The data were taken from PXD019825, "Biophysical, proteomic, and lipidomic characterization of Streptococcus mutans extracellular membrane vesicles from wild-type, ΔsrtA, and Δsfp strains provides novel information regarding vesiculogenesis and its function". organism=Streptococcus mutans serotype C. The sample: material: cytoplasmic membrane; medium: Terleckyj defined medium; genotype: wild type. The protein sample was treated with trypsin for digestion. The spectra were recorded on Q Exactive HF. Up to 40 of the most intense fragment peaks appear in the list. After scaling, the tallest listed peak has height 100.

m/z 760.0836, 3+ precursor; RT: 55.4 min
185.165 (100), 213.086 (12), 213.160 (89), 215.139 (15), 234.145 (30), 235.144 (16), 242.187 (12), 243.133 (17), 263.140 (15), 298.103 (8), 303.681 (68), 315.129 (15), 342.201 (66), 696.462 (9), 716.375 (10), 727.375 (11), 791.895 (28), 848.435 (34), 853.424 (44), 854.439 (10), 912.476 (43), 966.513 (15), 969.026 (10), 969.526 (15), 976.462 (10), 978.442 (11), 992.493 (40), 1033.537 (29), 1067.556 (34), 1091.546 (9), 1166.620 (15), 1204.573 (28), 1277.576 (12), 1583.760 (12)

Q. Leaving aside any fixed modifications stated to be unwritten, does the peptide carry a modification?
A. None to report.

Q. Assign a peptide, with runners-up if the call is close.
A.
1. VIEIKIEGTEVTLHRPNDSK (high, 99%)

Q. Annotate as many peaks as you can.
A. 234.145 is y2; 716.375 is y6; 853.424 is y7; 966.513 is y8; 1067.556 is y9; 1166.620 is y10; 727.375 is y13++; 791.895 is y14++; 848.435 is y15++; 912.476 is y16++; 969.026 is y17++; 1033.537 is y18++; 213.160 is b2; 342.201 is b3; 696.462 is b6; 185.165 is a2; 215.139 is TL internal; 242.187 is IK internal; 243.133 is IE internal; 969.526 is y17++ M+1